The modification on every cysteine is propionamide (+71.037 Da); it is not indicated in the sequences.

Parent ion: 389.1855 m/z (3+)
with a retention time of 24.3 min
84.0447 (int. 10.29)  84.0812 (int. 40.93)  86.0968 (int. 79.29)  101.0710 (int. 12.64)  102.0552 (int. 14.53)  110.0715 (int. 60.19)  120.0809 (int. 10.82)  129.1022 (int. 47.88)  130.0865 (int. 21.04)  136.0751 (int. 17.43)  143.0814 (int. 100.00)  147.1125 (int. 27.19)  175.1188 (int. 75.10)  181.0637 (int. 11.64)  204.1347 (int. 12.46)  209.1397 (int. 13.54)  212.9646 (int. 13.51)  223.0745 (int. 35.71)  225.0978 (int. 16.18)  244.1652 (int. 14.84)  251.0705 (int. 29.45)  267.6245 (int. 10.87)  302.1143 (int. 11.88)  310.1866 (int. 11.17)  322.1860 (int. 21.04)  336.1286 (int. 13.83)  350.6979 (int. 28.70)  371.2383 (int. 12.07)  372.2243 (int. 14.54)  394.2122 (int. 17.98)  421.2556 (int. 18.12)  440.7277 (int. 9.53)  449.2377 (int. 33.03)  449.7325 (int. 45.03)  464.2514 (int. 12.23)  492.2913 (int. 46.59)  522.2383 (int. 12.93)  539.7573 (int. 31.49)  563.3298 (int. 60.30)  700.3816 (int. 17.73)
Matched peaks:
175.1188  y1 +R
322.1860  y2 +F
421.2556  y3 +V
492.2913  y4 +A
563.3298  y5 +A
700.3816  y6 +H
350.6979  y6^2+
394.2122  y7^2+ +S
539.7573  y9^2+ +M[+31.9898]Q
251.0705  b2 +SM[+31.9898]
302.1143  b5^2+ +QSH
449.2377  y8-18^2+
449.7325  y8-17^2+
223.0745  a2
143.0814  internal AA
225.0978  internal SH
84.0447  Q-17 immonium
101.0710  Q immonium
110.0715  H immonium
120.0809  F immonium
Best match: SM[+31.9898]QSHAAVFR - highly likely
Monoisotopic mass: 1164.5346 Da
Intensity explained: 62%
Backbone bonds with an ion: 9 of 9
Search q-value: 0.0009
Taxon: Bos taurus
Measured neutral mass: 1164.535 Da

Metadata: Organism of origin: Bos taurus. Protease for the digest: trypsin. Instrument | Q Exactive HF.